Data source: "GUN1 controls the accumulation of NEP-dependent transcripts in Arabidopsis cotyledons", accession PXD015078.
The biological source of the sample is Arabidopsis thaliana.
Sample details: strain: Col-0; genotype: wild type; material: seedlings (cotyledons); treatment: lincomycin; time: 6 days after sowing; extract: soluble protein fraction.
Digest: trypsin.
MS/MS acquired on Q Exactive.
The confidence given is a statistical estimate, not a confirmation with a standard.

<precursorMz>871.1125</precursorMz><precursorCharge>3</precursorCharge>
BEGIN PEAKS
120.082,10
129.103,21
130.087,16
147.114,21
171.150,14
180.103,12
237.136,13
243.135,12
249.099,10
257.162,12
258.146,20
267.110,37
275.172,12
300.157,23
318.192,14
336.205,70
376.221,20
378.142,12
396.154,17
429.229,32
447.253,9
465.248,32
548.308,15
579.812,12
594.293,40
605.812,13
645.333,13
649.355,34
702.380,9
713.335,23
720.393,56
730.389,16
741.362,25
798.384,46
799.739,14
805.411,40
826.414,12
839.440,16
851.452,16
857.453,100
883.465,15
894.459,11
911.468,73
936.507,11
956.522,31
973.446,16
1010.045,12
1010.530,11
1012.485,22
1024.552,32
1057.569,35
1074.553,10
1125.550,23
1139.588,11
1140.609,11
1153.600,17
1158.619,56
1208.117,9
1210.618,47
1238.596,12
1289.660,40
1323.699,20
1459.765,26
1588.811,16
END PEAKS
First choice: not identified
Observed mass: 2610.316 Da